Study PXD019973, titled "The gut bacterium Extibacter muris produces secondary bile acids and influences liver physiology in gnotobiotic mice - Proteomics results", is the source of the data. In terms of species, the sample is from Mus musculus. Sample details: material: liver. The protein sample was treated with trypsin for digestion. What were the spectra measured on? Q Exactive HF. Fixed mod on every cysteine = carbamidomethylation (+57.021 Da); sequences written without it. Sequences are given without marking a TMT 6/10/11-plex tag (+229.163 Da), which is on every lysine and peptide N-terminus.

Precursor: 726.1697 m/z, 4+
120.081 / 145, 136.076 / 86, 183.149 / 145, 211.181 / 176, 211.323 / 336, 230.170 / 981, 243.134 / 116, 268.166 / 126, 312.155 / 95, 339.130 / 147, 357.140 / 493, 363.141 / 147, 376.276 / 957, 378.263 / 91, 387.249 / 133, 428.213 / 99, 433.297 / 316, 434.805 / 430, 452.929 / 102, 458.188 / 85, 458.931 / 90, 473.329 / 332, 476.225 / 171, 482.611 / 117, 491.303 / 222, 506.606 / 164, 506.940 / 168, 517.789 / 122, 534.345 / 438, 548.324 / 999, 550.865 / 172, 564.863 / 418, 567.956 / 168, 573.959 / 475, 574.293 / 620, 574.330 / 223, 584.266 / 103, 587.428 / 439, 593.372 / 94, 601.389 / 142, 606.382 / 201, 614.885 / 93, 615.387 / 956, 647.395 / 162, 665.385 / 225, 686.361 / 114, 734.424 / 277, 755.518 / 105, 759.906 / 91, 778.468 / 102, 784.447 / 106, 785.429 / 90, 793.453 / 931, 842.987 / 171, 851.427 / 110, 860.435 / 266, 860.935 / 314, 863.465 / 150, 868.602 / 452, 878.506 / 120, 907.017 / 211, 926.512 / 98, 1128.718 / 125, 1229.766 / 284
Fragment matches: 136.076 immonium Y; 230.170 cleaved tag; 243.134 internal-IE; 357.140 internal-PGSD; 376.276 y1; 378.263 b3^2+; 434.805 b4^2+; 491.303 y2; 548.324 y3; 564.863 b6^2+; 587.428 b1; 606.382 b7-18^2+; 615.387 b7^2+; 647.395 y4; 734.424 y5; 755.518 b3; 784.447 b11-18^2+; 793.453 b11^2+; 842.987 b12^2+; 863.465 y6; 868.602 b4; 878.506 b13^2+; 907.017 b14^2+; 1128.718 b6; 1229.766 b7
Best candidate: KPALPYTPGSDVAGIIESVGDK
Reliability: 0.99
Modified residues: only the fixed ones
Chemical formula: C123[13C]12H220N27[15N]3O39
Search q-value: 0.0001
Protein match: Quinone oxidoreductase (Cryz, P47199)
Residues: 62-83
Precursor neutral mass: 2900.650 Da